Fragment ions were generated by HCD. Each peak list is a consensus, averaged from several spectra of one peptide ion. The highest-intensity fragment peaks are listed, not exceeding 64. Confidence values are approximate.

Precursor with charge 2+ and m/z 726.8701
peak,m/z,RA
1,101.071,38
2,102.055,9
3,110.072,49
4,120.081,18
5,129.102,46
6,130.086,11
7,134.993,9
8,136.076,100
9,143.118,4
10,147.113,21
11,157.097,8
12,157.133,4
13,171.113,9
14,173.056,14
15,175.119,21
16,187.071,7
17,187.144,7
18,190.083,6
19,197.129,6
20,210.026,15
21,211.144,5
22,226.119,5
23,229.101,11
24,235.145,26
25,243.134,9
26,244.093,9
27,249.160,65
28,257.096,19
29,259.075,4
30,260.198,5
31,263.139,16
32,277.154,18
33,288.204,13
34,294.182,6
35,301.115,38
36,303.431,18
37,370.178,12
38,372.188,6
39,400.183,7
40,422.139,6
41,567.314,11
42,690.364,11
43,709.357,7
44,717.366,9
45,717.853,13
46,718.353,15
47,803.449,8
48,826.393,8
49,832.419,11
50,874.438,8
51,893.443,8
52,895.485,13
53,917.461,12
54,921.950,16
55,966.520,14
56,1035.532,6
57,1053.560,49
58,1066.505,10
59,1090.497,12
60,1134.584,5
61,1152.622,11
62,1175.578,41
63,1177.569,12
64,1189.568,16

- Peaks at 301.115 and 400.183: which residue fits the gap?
  Between the peaks lies a gap of 99.068, matching valine (V), for which the residue mass is 99.068.

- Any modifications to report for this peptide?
  Nope.

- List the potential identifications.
  1. GDQVSANTLTTAFK [0.99]

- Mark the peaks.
  101.071: imm. Q
120.081: imm. F
129.102: y1-H2O
130.086: y1-NH3
147.113: y1
173.056: b2
277.154: y2-NH3
294.182: y2
301.115: b3
372.188: a4
400.183: b4
567.314: y5
718.353: parent-NH3^2
895.485: y8
966.520: y9
1053.560: y10
1152.622: y11

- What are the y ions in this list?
  y1, y2, y5, y8, y9, y10 and y11.